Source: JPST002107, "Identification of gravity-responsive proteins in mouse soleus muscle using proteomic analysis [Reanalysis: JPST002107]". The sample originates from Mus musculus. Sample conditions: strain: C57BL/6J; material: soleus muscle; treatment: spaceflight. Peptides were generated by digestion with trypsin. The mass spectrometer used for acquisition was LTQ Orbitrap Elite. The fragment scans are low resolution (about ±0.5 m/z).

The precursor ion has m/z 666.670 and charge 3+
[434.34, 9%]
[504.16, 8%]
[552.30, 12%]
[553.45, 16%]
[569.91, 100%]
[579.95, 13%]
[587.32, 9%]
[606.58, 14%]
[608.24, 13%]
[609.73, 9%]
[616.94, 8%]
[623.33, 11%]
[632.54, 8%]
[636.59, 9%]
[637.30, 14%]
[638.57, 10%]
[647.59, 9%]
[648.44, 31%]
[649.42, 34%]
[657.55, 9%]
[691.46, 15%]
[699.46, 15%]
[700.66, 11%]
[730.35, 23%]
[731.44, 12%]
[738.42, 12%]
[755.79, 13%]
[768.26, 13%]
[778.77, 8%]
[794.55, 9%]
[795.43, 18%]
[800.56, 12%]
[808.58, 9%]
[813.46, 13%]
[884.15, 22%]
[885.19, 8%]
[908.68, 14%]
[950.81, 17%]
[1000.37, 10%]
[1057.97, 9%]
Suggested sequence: (cam)-IGIFGQDEDVTSKAFTGR
Reliability: outside chance
Also possible: IGIFGQDED(cam)VTSKAFTGR, outside chance; IGIFGQDE(cam)DVTSKAFTGR, outside chance
Measured neutral mass: 1996.988 Da
Fragment matches, assuming the first: 434.34 -> y8^2; 504.16 -> y14^3; 553.45 -> y15^3; 616.94 -> b11^2; 755.79 -> y14^2; 884.15 -> b16^2